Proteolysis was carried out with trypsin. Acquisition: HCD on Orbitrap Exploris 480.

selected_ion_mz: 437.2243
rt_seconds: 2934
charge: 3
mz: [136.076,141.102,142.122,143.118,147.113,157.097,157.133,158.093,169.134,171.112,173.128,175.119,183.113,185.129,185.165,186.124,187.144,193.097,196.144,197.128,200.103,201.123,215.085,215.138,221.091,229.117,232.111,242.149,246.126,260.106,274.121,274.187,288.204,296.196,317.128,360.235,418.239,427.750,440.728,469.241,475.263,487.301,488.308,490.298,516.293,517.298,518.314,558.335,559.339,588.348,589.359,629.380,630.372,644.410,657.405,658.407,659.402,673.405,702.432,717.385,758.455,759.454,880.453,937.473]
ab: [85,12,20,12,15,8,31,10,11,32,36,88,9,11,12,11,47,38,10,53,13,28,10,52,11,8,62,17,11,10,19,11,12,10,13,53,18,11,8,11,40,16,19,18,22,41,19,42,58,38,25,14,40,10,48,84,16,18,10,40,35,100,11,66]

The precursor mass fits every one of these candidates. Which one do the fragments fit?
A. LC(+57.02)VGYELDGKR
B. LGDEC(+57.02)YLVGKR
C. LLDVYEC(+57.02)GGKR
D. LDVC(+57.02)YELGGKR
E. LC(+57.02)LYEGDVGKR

Answer: A

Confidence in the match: 99%
Ion assignments:
175.12 → y1 +R
360.24 → y3 +GK
475.26 → y4 +D
588.35 → y5 +L
717.39 → y6 +E
880.45 → y7 +Y
440.73 → y7 2+
937.47 → y8 +G
469.24 → y8 2+
274.12 → b2 +LC(+57.02)
158.09 → y1-NH3
246.13 → a2
317.13 → internal-C(+57.02)VG
136.08 → imm. Y